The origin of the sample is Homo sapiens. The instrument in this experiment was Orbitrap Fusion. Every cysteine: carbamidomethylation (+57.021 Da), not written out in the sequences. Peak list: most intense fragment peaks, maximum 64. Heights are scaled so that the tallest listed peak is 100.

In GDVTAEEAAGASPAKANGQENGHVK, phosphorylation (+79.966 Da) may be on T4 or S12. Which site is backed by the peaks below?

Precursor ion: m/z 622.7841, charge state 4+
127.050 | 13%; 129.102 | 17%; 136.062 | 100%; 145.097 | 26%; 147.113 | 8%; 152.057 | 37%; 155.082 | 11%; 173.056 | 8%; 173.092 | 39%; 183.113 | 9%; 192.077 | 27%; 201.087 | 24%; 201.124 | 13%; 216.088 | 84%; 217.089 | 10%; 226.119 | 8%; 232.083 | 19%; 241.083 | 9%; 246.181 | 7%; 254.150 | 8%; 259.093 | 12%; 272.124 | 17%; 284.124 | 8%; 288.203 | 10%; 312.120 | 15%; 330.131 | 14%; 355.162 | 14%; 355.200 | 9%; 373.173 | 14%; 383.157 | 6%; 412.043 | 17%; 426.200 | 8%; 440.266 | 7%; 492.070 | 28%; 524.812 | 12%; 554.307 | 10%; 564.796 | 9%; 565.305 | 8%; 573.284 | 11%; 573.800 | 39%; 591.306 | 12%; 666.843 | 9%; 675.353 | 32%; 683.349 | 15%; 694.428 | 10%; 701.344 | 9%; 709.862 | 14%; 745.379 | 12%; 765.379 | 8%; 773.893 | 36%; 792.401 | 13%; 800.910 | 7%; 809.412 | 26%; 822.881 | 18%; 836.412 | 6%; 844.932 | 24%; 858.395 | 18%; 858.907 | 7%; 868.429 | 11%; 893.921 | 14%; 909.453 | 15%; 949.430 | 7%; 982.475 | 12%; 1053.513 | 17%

The site is S12: GDVTAEEAAGAS(ph)PAKANGQENGHVK. Localization to S12 is in line with y16^2 at 822.881, y17^2 at 858.395 and y18^2 at 893.921; localization to T4 is not.

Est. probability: 99%
Labelled peaks: y1-H2O 129.102, y1 147.113, b2 173.056, y2 246.181, b3 272.124, int(AEE-H2O) 312.120, int(AEE) 330.131, b4-H2O 355.162, b4 373.173, b5-H2O 426.200, y4 440.266, y5 554.307, y11^2 591.306, y13-NH3^2 666.843, y13^2 675.353, y6 683.349, y14-H3PO4^2 709.862, y15-H3PO4^2 745.379, y16-H3PO4^2 773.893, y17-H3PO4^2 809.412, y16^2 822.881, y18-H3PO4^2 844.932, y17^2 858.395, y17^2 M+1 858.907, y8 868.429, y18^2 893.921, y19-H3PO4^2 909.453, y19-H2O^2 949.430, y9 982.475, y10 1053.513